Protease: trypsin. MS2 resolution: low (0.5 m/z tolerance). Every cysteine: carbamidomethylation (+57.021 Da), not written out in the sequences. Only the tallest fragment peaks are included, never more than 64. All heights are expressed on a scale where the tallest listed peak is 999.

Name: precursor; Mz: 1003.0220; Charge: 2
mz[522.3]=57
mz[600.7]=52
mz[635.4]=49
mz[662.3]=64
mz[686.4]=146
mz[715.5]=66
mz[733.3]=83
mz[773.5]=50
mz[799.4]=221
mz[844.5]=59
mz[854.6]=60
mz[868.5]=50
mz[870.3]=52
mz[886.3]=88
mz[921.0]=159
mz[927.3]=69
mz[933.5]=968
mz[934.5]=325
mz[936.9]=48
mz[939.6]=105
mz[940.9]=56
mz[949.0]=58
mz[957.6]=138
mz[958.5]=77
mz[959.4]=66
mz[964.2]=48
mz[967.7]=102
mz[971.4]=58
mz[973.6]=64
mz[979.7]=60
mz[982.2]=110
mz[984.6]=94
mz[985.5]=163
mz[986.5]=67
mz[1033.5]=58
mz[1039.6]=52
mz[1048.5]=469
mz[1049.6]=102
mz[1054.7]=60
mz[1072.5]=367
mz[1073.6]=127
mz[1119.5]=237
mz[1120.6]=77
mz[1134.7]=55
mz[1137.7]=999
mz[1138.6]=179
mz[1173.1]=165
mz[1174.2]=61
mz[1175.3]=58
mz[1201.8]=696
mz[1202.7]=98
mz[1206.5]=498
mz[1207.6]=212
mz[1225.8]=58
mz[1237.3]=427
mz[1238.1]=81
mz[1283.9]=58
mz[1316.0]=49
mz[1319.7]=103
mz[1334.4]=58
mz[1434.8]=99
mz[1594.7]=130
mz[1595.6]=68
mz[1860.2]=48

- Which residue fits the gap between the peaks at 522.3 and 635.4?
  The difference is 113.1, which corresponds to leucine or isoleucine (L/I), residue mass 113.1.

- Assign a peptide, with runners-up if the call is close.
  LLAICDISADPGGSIEFVK
Confidence in the match: high, 99%

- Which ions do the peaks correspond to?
  522.3 -> y4; 635.4 -> y5; 933.5 -> y9; 1048.5 -> y10; 1119.5 -> y11; 1206.5 -> y12; 1319.7 -> y13; 1434.8 -> y14; 1594.7 -> y15; 854.6 -> y16 2+; 686.4 -> b6; 799.4 -> b7; 886.3 -> b8; 957.6 -> b9; 1072.5 -> b10; 868.5 -> b8-H2O; 939.6 -> b9-H2O; 934.5 -> y9 M+1; 958.5 -> b9 M+1; 1049.6 -> y10 M+1; 1073.6 -> b10 M+1; 1120.6 -> y11 M+1; 1207.6 -> y12 M+1; 1595.6 -> y15 M+1